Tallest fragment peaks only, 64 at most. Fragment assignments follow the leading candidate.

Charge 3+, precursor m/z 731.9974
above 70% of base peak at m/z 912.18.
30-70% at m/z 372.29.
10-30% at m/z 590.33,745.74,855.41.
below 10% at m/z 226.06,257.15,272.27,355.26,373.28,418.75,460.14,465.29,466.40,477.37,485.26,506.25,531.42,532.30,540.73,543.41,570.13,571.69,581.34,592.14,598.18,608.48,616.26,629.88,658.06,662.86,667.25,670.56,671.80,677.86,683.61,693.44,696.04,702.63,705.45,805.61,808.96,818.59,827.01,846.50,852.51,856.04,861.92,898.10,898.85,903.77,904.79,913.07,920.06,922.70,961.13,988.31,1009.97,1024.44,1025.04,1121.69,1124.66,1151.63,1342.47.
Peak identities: y(4) (372.29) | y(8) (852.51) | b(4) (477.37) | b(10) 2+ (540.73) | b(11) 2+ +V (590.33) | b(12) 2+ +Y (671.80) | b(13) 2+ +F (745.74) | b(14) 2+ +Y (827.01) | b(15) 2+ +G (855.41) | b(16) 2+ +I (912.18) | b(18) 2+ +PQ (1024.44) | b(12)-H2O 2+ (662.86) | y(4) iso1 (373.28)
Possible sequences:
  DSHHPASSFNVYFYGIPQGA | 90%
PTMs: none
Chemical formula: C101H136N26O30
Share of listed intensity explained: 63%
Measured neutral mass: 2192.970 Da
Peptide ends: one end was not made by the enzyme

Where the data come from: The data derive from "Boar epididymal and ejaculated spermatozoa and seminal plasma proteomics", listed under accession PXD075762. Sample species: Sus scrofa domesticus. The study characterises the proteomes of boar epididymal spermatozoa, ejaculated spermatozoa and seminal plasma to identify seminal plasma proteins bound to ejaculated sperm. Pooled samples from several boars were separated by SDS-PAGE into 20 gel bands each, and each band was analysed by nanoLC-MS/MS, in technical triplicate for the sperm samples. Sample details: strain: Pietrain; material: ejaculated spermatozoa; health: mature fertile; fraction: gel band 18; extract: SDS extraction, SDS-PAGE in-gel tryptic digest. The digesting enzyme was trypsin. Instrument: LTQ Orbitrap Velos; fragmentation: CID. Fragment masses are of low resolution, good to about 0.5 m/z.